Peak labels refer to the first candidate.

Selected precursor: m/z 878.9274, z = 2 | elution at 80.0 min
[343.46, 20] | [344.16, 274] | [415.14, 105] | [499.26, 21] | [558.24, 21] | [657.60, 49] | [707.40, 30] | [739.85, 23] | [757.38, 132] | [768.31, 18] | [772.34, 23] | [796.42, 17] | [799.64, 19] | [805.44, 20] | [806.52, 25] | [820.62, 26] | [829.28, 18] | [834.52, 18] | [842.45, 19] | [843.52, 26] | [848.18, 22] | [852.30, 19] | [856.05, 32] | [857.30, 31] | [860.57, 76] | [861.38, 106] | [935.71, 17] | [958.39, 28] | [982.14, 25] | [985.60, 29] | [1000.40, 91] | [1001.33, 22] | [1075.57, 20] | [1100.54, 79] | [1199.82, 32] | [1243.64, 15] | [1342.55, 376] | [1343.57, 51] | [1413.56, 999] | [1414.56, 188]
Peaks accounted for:
- 344.16: y3
- 415.14: y4
- 757.38: y7
- 985.60: y9
- 1199.82: y11
- 558.24: b5
- 772.34: b7
- 1000.40: b9
- 1243.64: b11
- 1342.55: b12
- 1413.56: b13
- 707.40: b13^2
- 820.62: b15^2
- 1001.33: b9 13C
- 1343.57: b12 13C
- 1414.56: b13 13C
Peptide: DVDDLVDDIKDVAPEV (99%)
Modifications: none | Chemical formula: C75H121N17O31 | Share of listed intensity explained: 76% | Backbone bonds with an ion: 7 of 15 | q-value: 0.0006 | Observed mass: 1755.840 Da | Order not shown by the fragments: D1-L5, V6-D7, D8-I9, K10-D11, P14-E15

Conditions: Protease for the digest: trypsin. The mass spectrometer used was LTQ Orbitrap Velos, with CID as the fragmentation method. Fragment masses are of low resolution, good to about 0.5 m/z.